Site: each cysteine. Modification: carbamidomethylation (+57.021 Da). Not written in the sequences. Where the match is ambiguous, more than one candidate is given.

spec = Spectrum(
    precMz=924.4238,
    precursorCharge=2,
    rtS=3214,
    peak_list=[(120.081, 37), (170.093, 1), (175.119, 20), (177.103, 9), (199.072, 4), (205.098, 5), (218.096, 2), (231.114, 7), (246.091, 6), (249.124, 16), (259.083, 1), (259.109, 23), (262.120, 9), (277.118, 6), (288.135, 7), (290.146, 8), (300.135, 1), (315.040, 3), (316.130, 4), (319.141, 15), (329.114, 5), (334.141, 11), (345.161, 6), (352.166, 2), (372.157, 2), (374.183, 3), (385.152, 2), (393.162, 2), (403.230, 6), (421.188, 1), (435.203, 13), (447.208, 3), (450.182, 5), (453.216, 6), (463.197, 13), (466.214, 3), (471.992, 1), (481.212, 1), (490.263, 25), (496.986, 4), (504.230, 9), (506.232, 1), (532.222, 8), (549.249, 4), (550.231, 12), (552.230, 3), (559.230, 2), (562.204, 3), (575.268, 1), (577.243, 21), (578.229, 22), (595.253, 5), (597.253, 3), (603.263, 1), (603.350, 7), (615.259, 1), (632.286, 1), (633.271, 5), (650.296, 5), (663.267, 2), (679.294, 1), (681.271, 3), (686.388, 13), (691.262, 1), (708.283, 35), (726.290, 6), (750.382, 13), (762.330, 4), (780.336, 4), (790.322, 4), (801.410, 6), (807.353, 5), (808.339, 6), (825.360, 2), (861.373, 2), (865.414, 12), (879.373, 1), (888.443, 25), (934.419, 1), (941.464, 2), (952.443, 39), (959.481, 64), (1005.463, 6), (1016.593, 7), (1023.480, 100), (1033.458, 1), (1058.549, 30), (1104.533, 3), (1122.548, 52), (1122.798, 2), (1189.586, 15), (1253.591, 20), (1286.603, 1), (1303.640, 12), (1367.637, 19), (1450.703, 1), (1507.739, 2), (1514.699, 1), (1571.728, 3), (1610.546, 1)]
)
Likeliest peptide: EFGFNMVASDM[Oxidation]ISLDR, 0.99
Elemental formula: C79H122N20O27S2; Mass error: +5.4 ppm; From protein: N-acetylgalactosaminyltransferase 7 (GALNT7, Q86SF2); Protein's organism: Homo sapiens; Precursor neutral mass: 1846.833 Da
Peak annotations: 120.081 imm. F, 175.119 y1+, 177.103 internal-FG-CO, 205.098 internal-FG, 218.096 internal-NM-CO, 246.091 internal-NM, 249.124 a2+, 259.109 b2-H2O+, 262.120 internal-FN, 277.118 b2+, 290.146 y2+, 316.130 b3-H2O+, 319.141 internal-GFN, 334.141 b3+, 345.161 internal-NMV, 352.166 internal-FGF, 393.162 internal-FNM, 403.230 y3+, 450.182 internal-GFNM, 453.216 a4+, 463.197 b4-H2O+, 481.212 b4+, 490.263 y4+, 577.243 b5-H2O+, 578.229 b5-NH3+, 595.253 b5+, 603.350 y5+, 686.388 y6-CH4SO+, 708.283 b6-H2O+, 726.290 b6+, 750.382 y6+, 801.410 y7-CH4SO+, 807.353 b7-H2O+, 808.339 b7-NH3+, 825.360 b7+, 865.414 y7+, 879.373 b8-NH3+, 888.443 y8-CH4SO+, 952.443 y8+, 959.481 y9-CH4SO+, 1005.463 y9-H2O+, 1023.480 y9+, 1058.549 y10-CH4SO+, 1104.533 y10-H2O+, 1122.548 y10+, 1189.586 y11-CH4SO+, 1253.591 y11+, 1303.640 y12-CH4SO+, 1367.637 y12+, 1450.703 y13-CH4SO+, 1514.699 y13+, 1571.728 y14+

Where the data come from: The biological source of the sample is Homo sapiens. Enzymatic digestion was performed using trypsin. Peptide fragmentation: HCD.